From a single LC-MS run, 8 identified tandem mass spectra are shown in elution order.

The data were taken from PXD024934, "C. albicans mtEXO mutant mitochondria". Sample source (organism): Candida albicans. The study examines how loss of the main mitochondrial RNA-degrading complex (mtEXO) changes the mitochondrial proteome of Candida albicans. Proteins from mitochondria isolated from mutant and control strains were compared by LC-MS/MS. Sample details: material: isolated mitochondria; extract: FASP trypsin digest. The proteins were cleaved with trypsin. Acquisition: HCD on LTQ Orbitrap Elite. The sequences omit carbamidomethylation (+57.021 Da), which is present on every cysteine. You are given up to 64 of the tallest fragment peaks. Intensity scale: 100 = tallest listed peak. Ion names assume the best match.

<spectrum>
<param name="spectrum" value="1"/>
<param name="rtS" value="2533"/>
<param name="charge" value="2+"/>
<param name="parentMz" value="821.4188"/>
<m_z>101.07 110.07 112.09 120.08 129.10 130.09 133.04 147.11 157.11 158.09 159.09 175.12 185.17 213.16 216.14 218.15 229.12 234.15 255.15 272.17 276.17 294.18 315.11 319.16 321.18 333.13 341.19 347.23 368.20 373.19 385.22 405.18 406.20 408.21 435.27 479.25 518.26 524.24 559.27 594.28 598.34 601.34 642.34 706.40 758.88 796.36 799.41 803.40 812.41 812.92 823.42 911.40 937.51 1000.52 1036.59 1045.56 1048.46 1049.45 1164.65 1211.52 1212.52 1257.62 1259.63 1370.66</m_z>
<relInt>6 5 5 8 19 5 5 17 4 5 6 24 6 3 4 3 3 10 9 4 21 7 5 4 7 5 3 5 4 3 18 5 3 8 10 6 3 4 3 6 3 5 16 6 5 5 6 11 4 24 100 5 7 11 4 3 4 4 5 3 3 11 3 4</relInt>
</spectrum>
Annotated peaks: y1 +R at 175.12; y2 +P at 272.17; y6 at 642.34; y12 at 1257.62; b3 +RID at 385.22; b9 at 1000.52; b13 at 1370.66; y1-H2O at 157.11; y1-NH3 at 158.09; y2-NH3 at 255.15; b3-NH3 at 368.20; precursor-NH3++ at 812.92; Imm-R-NH3 at 112.09
Peptide call: RIDLTANTDNANAPR
Probability correct: 90%
Lower-ranked matches: -
Theoretical neutral mass: 1640.8230 Da
Mass error: +0.0 ppm
Protein: Rab family GTPase (VPS21, Q59X89)
Protein's organism: Candida albicans
Precursor neutral mass: 1640.823 Da
Stretches of unproven order: R1-D3, L4-D9, N10-A13

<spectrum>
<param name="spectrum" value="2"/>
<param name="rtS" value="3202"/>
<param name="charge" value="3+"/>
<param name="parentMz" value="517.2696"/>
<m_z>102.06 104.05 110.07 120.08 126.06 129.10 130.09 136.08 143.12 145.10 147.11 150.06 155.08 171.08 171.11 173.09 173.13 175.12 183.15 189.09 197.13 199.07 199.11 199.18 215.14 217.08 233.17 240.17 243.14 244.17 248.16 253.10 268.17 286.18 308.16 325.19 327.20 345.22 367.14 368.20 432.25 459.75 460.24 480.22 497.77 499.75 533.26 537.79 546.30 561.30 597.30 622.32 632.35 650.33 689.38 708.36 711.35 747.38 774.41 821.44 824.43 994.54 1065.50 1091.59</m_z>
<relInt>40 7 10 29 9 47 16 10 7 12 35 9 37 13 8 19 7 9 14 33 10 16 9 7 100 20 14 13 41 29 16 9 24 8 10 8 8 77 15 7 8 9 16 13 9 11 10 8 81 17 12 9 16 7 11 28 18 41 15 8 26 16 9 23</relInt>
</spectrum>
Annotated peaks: y1 +K at 147.11; y2 +T at 248.16; y3 +P at 345.22; y4 +D at 460.24; y5 +H at 597.30; y6 +N at 711.35; y7 +L at 824.43; y9 +GI at 994.54; y9++ at 497.77; y10 +P at 1091.59; y10++ at 546.30; b2 +LE at 243.14; y1-H2O at 129.10; y1-NH3 at 130.09; y3-H2O at 327.20; y10-NH3++ at 537.79; b7-H2O at 708.36; b8-H2O at 821.44; a2 at 215.14; internal GI-CO at 143.12; internal PG at 155.08; internal GI at 171.11; internal ES-CO at 189.09; internal ES-H2O at 199.07; internal PT at 199.11; internal ES at 217.08; internal HD at 253.10; internal PGI at 268.17; internal NHD at 367.14; internal LNHD at 480.22; internal PGILNH at 632.35; Imm-E at 102.06; Imm-H at 110.07
Peptide call: LESEPGILNHDPTK
Probability correct: 99%
Lower-ranked matches: -
Theoretical neutral mass: 1548.7784 Da
Mass error: +5.5 ppm
Protein: Glycine cleavage system H protein (GCV3, Q5AKX1)
Protein's organism: Candida albicans
Precursor neutral mass: 1548.787 Da
Stretches of unproven order: L1-E2, S3-E4, G6-I7

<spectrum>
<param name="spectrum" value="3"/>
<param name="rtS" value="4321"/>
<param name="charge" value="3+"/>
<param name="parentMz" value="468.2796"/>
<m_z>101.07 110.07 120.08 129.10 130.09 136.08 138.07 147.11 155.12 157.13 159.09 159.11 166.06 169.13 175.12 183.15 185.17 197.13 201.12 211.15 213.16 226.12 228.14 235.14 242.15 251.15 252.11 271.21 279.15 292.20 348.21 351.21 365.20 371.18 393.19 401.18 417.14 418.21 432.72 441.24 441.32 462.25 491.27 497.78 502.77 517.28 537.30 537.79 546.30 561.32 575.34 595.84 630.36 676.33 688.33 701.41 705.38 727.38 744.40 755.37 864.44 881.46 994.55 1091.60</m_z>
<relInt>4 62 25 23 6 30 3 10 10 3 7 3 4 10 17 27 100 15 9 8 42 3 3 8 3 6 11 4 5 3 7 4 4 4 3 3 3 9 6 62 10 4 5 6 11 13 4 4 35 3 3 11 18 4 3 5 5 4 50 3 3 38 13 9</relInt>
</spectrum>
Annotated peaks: y1 +R at 175.12; y3 +NE at 418.21; y4 +V at 517.28; y5 +L at 630.36; y6 +N at 744.40; y7 +H at 881.46; y7++ at 441.24; y8 +I at 994.55; y8++ at 497.78; y9 +P at 1091.60; y9++ at 546.30; y10++ +V at 595.84; b2 +VI at 213.16; y3-NH3 at 401.18; y6-NH3 at 727.38; y7-NH3 at 864.44; y7-NH3++ at 432.72; y9-H2O++ at 537.30; y9-NH3++ at 537.79; a2 at 185.17; internal VP-CO at 169.13; internal PI-CO at 183.15; internal VP at 197.13; internal PI at 211.15; internal NL at 228.14; internal IH at 251.15; internal HN at 252.11; internal PIH at 348.21; internal IHN at 365.20; internal PIHN at 462.25; internal PIHNL at 575.34; Imm-H at 110.07
Peptide call: VIVPIHNLVNER
Probability correct: 99%
Lower-ranked matches: -
Theoretical neutral mass: 1401.8092 Da
Mass error: +5.5 ppm
Protein: Holocytochrome c-type synthase (CYT2, Q5AMR8)
Protein's organism: Candida albicans
Precursor neutral mass: 1401.817 Da
Stretches of unproven order: V1-I2, N10-E11

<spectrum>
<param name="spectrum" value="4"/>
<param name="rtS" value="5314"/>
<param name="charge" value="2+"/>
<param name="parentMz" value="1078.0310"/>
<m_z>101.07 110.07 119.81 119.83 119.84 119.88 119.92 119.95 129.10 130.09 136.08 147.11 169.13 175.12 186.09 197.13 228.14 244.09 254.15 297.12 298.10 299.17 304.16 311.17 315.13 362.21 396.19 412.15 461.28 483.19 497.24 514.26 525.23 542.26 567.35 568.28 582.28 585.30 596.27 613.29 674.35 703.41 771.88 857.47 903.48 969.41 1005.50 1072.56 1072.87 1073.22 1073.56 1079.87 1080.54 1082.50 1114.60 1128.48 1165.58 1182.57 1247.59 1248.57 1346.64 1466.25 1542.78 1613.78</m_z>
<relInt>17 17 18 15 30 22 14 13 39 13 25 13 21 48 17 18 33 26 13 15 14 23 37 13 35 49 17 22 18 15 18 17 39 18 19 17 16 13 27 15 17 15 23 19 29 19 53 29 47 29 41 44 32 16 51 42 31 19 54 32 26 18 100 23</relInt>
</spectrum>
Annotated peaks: y1 +K at 147.11; y4 +GTG at 362.21; y5 +V at 461.28; y7 +EL at 703.41; y12 at 1247.59; y13 +V at 1346.64; y15 +PV at 1542.78; y15++ at 771.88; y16 +A at 1613.78; b3 +GGI at 228.14; b4 +A at 299.17; b6 +NE at 542.26; b7 +A at 613.29; y1-H2O at 129.10; y1-NH3 at 130.09; b5-NH3 at 396.19; b6-NH3 at 525.23; b7-NH3 at 596.27; a6 at 514.26; a7 at 585.30; internal ANE-H2O at 297.12; internal ANE at 315.13
Peptide call: GGIANEAPVVGNDEEELVGTGK
Probability correct: 90%
Lower-ranked matches: -
Theoretical neutral mass: 2154.0441 Da
Mass error: +1.6 ppm
Protein: Uncharacterized protein (CAALFM_C501000CA, Q5A1M5)
Protein's organism: Candida albicans
Precursor neutral mass: 2154.047 Da
Stretches of unproven order: G1-I3, N5-E6, P8-V9, G11-E15, E16-L17, G19-G21

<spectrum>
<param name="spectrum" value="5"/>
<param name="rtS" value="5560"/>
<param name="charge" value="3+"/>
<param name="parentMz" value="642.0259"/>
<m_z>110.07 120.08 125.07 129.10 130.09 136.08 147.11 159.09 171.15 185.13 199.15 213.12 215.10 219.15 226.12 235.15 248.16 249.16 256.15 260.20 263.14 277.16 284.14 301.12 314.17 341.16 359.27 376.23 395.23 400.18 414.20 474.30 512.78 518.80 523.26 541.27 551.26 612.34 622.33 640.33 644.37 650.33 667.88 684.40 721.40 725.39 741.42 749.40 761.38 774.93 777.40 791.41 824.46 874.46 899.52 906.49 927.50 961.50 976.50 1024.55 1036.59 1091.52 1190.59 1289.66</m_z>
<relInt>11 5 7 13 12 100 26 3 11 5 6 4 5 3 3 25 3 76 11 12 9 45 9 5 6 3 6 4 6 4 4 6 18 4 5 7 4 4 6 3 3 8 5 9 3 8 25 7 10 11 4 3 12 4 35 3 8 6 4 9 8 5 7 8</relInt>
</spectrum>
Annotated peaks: y1 +K at 147.11; y2 +I at 260.20; y3 +V at 359.27; y4 +D at 474.30; y8 at 899.52; y9 +H at 1036.59; y9++ at 518.80; y12++ +ANL at 667.88; y13++ +D at 725.39; y14++ +V at 774.93; y15++ +V at 824.46; b2 +IY at 277.16; b3 +V at 376.23; y1-H2O at 129.10; y1-NH3 at 130.09; a2 at 249.16; internal VV-CO at 171.15; internal VV at 199.15; internal VD at 215.10; internal PQ at 226.12; internal YV-CO at 235.15; internal YV at 263.14; internal DAN at 301.12; internal VVD at 314.17; internal VDAN at 400.18; internal DANL at 414.20; internal PQTVD at 541.27; internal PQTVDV at 640.33; Imm-H at 110.07; Imm-Y at 136.08
Peptide call: IYVVDANLHPQTVDVIK
Probability correct: 99%
Lower-ranked matches: -
Theoretical neutral mass: 1923.0466 Da
Mass error: +4.8 ppm
Protein: Glycine cleavage system P protein (GCV2, A0A1D8PE97)
Protein's organism: Candida albicans
Precursor neutral mass: 1923.056 Da
Stretches of unproven order: I1-Y2, A6-L8, P10-V13

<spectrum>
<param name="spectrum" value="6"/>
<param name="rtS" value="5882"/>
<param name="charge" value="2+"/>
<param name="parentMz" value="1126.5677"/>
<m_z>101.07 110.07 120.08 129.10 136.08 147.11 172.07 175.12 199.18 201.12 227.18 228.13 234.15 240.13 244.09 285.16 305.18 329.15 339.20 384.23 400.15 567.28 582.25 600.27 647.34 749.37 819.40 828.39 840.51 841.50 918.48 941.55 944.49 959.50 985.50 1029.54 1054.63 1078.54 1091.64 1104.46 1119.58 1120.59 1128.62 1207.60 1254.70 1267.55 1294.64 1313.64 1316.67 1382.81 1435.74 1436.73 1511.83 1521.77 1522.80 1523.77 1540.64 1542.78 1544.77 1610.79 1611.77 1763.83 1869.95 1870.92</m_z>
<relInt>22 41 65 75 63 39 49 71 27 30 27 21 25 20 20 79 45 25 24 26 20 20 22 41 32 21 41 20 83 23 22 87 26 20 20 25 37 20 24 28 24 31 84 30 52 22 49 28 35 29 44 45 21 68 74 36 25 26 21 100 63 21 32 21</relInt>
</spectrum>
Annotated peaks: y1 +K at 147.11; y2 +S at 234.15; y3 +A at 305.18; y6 +ENV at 647.34; y11 at 1120.59; y13 +SS at 1294.64; y16 +GGL at 1521.77; b2 +IS at 201.12; y1-H2O at 129.10; b6-H2O at 600.27
Peptide call: ISDNTSIGGLSSSSSVIENVASK
Probability correct: 90%
Lower-ranked matches: -
Theoretical neutral mass: 2251.1179 Da
Mass error: +1.3 ppm
Protein: Protoheme IX farnesyltransferase, mitochondrial (CAALFM_C502040WA, A0A1D8PNE8)
Protein's organism: Candida albicans
Precursor neutral mass: 2251.121 Da
Stretches of unproven order: I1-S2, D3-I7, G8-L10, S13-I17, E18-V20

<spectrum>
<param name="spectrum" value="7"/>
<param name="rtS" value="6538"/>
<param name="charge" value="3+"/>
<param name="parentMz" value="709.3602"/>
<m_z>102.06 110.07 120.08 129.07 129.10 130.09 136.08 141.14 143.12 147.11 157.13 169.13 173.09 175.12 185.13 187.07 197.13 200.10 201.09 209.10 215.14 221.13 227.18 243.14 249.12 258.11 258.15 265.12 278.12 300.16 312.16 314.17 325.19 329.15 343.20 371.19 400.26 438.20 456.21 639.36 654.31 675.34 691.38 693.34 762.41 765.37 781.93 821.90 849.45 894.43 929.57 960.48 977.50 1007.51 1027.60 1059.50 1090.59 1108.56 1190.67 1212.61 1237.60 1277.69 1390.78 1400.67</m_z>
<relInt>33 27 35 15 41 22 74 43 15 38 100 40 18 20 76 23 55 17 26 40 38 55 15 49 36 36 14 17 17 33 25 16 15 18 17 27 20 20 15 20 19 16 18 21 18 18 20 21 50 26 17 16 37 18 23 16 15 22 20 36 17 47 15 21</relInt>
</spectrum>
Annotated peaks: y1 +K at 147.11; y7 at 894.43; y8 +L at 1007.51; y9 +T at 1108.56; y10 +E at 1237.60; y11 +Y at 1400.67; y13++ +LE at 821.90; b2 +LA at 185.13; b3 +E at 314.17; b4 +G at 371.19; y1-H2O at 129.10; y1-NH3 at 130.09; y2-H2O at 258.15; a2 at 157.13; a4 at 343.20; internal AEG at 258.11; internal EGL at 300.16; Imm-E at 102.06; Imm-Y at 136.08
Peptide call: LAEGLLEYETLTKEEMEK
Probability correct: 99%
Lower-ranked matches: -
Theoretical neutral mass: 2125.0501 Da
Mass error: +4.1 ppm
Protein: I-AAA protease (YME1, A0A1D8PME0)
Protein's organism: Candida albicans
Precursor neutral mass: 2125.059 Da
Stretches of unproven order: L1-A2, L6-E7, T12-E17
Probably co-isolated: AGAELQSATSAAVSR, charge 2, m/z 709.87; its peaks: b2 at 129.07; y1 at 175.12; b3 at 200.10; b4 at 329.15; y7 at 691.38; y8 at 762.41; y9 at 849.45; y10 at 977.50; y11 at 1090.59

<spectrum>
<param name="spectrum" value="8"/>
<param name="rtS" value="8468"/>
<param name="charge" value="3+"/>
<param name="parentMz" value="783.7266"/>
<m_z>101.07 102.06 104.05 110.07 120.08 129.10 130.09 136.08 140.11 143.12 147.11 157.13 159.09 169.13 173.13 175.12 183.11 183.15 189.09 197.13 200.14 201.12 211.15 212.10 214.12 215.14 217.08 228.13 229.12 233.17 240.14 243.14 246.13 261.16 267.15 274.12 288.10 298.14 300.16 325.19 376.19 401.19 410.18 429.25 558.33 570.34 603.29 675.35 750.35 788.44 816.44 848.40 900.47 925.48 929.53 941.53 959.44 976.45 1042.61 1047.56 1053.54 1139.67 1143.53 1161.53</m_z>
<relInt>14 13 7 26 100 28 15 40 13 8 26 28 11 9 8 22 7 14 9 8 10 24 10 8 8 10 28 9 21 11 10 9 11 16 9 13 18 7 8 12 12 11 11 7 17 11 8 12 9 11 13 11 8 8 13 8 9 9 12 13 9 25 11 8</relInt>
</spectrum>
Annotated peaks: y1 +K at 147.11; y2 +N at 261.16; y7 at 848.40; y8 +Q at 976.45; b2 +IP at 211.15; b11 at 1161.53; y1-H2O at 129.10; y1-NH3 at 130.09; y4-H2O++ at 243.14; y8-NH3 at 959.44; b11-H2O at 1143.53; a2 at 183.15; Imm-Q at 101.07; Imm-E at 102.06; Imm-F at 120.08
Peptide call: IPDFQSGTLDSLVQESEELNK
Probability correct: 90%
Lower-ranked matches: -
Theoretical neutral mass: 2348.1384 Da
Mass error: +8.3 ppm
Protein: V-type proton ATPase subunit C (VMA5, Q5A2U9)
Protein's organism: Candida albicans
Precursor neutral mass: 2348.158 Da
Stretches of unproven order: I1-P2, D3-S11, L12-V13, E15-L19